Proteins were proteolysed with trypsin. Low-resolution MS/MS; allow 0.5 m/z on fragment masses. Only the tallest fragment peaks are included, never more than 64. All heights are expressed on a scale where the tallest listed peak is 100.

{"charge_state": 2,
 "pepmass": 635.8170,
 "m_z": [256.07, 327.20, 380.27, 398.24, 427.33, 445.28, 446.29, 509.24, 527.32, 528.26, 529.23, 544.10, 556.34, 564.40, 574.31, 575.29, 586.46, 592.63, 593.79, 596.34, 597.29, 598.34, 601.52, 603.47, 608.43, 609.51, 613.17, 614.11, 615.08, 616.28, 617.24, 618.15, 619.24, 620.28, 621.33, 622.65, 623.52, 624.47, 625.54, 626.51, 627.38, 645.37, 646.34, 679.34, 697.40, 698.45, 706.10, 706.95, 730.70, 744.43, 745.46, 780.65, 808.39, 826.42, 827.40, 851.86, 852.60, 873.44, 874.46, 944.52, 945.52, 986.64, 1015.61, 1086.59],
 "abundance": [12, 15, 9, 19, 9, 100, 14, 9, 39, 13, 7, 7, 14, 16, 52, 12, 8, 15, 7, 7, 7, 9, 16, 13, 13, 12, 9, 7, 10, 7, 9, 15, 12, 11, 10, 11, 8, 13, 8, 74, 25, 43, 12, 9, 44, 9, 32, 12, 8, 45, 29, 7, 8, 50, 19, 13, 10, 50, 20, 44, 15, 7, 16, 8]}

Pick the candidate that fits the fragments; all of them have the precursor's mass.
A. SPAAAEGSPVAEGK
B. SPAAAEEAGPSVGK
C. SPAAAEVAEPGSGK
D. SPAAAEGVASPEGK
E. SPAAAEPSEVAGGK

Best fit: C

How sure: 0.99
Fragment ions: 256.07 is b3; 327.20 is b4; 380.27 is b5-H2O; 398.24 is b5; 445.28 is y5; 446.29 is y5 13C; 509.24 is b6-H2O; 527.32 is b6; 528.26 is b6 13C; 544.10 is y12²⁺; 556.34 is y6-H2O; 574.31 is y6; 575.29 is y6 13C; 592.63 is y13²⁺; 598.34 is a7; 608.43 is b7-H2O; 645.37 is y7; 646.34 is y7 13C; 679.34 is b8-H2O; 697.40 is b8; 698.45 is b8 13C; 744.43 is y8; 808.39 is b9-H2O; 826.42 is b9; 827.40 is b9 13C; 873.44 is y9; 874.46 is y9 13C; 944.52 is y10; 945.52 is y10 13C; 1015.61 is y11; 1086.59 is y12